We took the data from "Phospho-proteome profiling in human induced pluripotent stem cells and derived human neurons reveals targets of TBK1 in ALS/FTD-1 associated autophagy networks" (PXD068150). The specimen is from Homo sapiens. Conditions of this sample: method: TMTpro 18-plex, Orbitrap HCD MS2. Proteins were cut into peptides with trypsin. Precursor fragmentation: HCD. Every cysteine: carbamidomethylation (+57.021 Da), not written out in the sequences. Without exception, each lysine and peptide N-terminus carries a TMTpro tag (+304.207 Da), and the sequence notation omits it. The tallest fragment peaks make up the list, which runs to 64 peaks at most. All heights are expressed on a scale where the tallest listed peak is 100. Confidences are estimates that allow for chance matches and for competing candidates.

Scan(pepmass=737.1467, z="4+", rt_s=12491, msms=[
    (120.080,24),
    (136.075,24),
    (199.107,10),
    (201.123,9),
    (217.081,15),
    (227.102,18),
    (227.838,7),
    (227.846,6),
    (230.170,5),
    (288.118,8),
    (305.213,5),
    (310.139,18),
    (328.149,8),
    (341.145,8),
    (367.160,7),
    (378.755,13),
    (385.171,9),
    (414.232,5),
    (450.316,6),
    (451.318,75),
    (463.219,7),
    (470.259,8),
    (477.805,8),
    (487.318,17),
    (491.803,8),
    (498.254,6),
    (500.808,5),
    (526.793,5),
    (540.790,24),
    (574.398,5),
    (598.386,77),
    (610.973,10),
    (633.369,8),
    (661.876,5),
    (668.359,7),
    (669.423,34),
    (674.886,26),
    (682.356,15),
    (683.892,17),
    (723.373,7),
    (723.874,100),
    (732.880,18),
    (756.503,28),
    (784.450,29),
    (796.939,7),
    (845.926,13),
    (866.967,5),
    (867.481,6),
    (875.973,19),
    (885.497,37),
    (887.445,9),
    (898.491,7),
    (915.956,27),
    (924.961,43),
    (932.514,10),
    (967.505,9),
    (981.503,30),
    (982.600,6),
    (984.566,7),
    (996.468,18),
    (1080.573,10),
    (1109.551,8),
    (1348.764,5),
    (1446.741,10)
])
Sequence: IRLS[+79.9663]PEPWTPETGLVTDAFK [99%]
Modified residues: phosphorylation on S4; Formula: C120[13C]14H212N27[15N]4O40P; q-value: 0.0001; Order not shown by the fragments: I1-R2, L3-E6, P7-W8, P10-E11, T12-G13
Peak identities: 723.874 [b9-H2O++]; 598.386 [y2+]; 451.318 [y1+]; 924.961 [b13++]; 885.497 [y5+]; 669.423 [y3+]; 981.503 [b14++]; 784.450 [y4+]; 756.503 [b4-H3PO4+]; 915.956 [b13-H2O++]; 120.080 [imm. F]; 540.790 [b6++]; 875.973 [b13-H3PO4++]; 732.880 [b9++]; 310.139 [internal TPE-H2O]; 227.102 [internal PE]; 683.892 [b9-H3PO4++]; 217.081 [internal TD]; 682.356 [b8++]; 378.755 [b4-H3PO4++]; 845.926 [b11++]; 199.107 [internal TP]; 1080.573 [b6+]; 932.514 [b14-H3PO4++]; 1446.741 [b9-H2O+]; 201.123 [internal VT]; 385.171 [internal PETG]; 887.445 [b12-H2O++]; 288.118 [internal ETG]; 328.149 [internal TPE]; 633.369 [b8-H3PO4++]; 491.803 [b6-H3PO4++]; 796.939 [b11-H3PO4++]; 984.566 [y6+]; 498.254 [internal PETGL]; 982.600 [b6-H3PO4+]; 867.481 [y5-H2O+]; 574.398 [b2+]; 305.213 [intact tag]